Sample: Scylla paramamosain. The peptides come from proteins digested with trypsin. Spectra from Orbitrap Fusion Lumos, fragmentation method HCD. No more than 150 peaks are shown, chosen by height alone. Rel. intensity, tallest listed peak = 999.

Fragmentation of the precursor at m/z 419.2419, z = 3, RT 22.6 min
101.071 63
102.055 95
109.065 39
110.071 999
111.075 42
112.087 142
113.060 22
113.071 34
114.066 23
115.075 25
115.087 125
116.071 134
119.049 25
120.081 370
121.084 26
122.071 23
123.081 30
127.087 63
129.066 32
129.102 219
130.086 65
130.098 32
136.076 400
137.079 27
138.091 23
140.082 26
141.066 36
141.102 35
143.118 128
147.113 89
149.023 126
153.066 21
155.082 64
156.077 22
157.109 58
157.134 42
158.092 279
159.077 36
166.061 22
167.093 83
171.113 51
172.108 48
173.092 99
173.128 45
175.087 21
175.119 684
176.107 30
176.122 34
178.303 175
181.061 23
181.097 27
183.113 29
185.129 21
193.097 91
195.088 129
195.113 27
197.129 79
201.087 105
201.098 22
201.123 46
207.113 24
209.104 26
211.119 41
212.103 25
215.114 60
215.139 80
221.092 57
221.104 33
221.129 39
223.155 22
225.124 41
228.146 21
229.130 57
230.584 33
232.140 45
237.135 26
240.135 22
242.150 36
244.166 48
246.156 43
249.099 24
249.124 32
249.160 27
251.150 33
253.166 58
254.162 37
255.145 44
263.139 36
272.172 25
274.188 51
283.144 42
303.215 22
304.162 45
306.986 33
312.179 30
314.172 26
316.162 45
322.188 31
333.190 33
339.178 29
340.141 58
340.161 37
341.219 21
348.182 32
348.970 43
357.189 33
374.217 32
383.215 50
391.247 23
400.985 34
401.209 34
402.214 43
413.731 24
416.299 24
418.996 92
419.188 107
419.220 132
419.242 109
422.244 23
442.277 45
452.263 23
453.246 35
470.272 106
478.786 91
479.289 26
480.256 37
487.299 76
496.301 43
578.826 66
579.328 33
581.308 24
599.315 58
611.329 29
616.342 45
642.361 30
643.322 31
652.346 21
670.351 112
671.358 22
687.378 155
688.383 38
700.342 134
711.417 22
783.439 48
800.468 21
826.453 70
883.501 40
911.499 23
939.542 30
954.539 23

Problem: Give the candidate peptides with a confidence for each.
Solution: VAELRAELQAR (almost certain)

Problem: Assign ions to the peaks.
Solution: immonium Q at 101.07, immonium E at 102.06, immonium R-NH3 at 112.09, a2 at 143.12, y1-H2O at 157.11, y1-NH3 at 158.09, b2 at 171.11, y1 at 175.12, y1 isotope at 176.12, y2-H2O at 228.15, y2-NH3 at 229.13, y2 at 246.16, b6-NH3++ at 312.18, internal-AEL at 314.17, y3-NH3 at 357.19, y3 at 374.22, y7-NH3++ at 413.73, p+++ at 419.24, y7++ at 422.24, y4-NH3 at 470.27, y8++ at 478.79, y8++ isotope at 479.29, y4 at 487.30, y10++ at 578.83, y10++ isotope at 579.33, y5-NH3 at 599.32, y5 at 616.34, y6-NH3 at 670.35, y6-NH3 isotope at 671.36, y6 at 687.38, y6 isotope at 688.38, y7-NH3 at 826.45, y8-NH3 at 939.54